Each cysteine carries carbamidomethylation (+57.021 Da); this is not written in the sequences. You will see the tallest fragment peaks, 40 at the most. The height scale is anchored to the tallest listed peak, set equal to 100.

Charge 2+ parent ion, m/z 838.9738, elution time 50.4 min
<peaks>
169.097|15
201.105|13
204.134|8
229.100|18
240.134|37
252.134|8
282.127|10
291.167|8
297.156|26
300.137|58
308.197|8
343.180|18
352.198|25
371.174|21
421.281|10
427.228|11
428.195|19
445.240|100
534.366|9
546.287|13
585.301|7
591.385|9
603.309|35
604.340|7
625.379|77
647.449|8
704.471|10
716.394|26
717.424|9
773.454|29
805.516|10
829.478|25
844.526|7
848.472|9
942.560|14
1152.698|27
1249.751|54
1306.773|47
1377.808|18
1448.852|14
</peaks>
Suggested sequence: MPAAGPPLLLLGTPGSGK
Chance of being right: 0.99
PTMs: none
Precursor mass error: -0.0 ppm
Explained intensity: 91%
Bonds covered: 14 of 17
Residues the ladder does not order: P7-L8, P14-G15, G17-K18
Annotation:
m/z 169.10: PA internal
m/z 201.11: a2
m/z 204.13: y2
m/z 229.10: b2
m/z 240.13: PAA internal
m/z 252.13: GPP internal
m/z 282.13: b3-H2O
m/z 291.17: y3
m/z 297.16: PAAG internal
m/z 300.14: b3
m/z 308.20: PPL internal
m/z 343.18: a4
m/z 371.17: b4
m/z 421.28: PPLL internal
m/z 427.23: y5-H2O
m/z 428.20: b5
m/z 445.24: y5
m/z 534.37: PPLLL internal
m/z 546.29: y6
m/z 585.30: y7-H2O
m/z 603.31: y7
m/z 625.38: y13^2+
m/z 647.45: PPLLLL internal
m/z 716.39: y8
m/z 773.45: y17^2+
m/z 829.48: y9
m/z 848.47: b9
m/z 942.56: y10
m/z 1152.70: y12
m/z 1249.75: y13
m/z 1306.77: y14
m/z 1377.81: y15
m/z 1448.85: y16

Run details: The sample: run type: standard. MS/MS fragmentation: HCD. These are synthetic peptides, not a digest.